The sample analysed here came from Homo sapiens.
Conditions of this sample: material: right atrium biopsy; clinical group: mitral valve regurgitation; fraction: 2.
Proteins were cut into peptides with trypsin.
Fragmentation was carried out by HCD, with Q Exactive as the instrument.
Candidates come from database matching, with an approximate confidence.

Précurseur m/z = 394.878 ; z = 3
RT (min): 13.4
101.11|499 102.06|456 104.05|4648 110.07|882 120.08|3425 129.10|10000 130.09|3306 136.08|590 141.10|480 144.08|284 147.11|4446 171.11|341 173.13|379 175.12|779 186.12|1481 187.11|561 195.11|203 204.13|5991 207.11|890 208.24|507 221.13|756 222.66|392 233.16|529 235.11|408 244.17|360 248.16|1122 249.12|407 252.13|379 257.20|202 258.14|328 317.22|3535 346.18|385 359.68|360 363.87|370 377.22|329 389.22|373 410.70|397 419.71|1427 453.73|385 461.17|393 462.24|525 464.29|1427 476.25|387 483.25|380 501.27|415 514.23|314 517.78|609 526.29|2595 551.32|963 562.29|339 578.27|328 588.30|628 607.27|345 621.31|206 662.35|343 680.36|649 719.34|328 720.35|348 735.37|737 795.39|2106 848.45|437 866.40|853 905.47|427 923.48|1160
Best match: MKKDESFLGK 99%
Modifications: none
Calculated monoisotopic mass: 1181.6114 Da
Intensity explained: 76%
Stretches of unproven order: none
Marked peaks:
| m/z | ion |
|---|---|
| 101.11 | imm(K) |
| 102.06 | imm(E) |
| 104.05 | imm(M) |
| 120.08 | imm(F) |
| 129.10 | y1-18 |
| 130.09 | y1-17 |
| 147.11 | y1 |
| 171.11 | internal-LG |
| 186.12 | y2-18 |
| 187.11 | y2-17 |
| 204.13 | y2 |
| 207.11 | internal-SF-28 |
| 235.11 | internal-SF |
| 252.13 | b4^2 |
| 257.20 | internal-KK |
| 317.22 | y3 |
| 453.73 | y8-17^2 |
| 462.24 | y8^2 |
| 464.29 | y4 |
| 501.27 | internal-KKDE |
| 517.78 | y9-17^2 |
| 526.29 | y9^2 |
| 551.32 | y5 |
| 662.35 | y6-18 |
| 680.36 | y6 |
| 719.34 | b6 |
| 795.39 | y7 |
| 866.40 | b7 |
| 905.47 | y8-18 |
| 923.48 | y8 |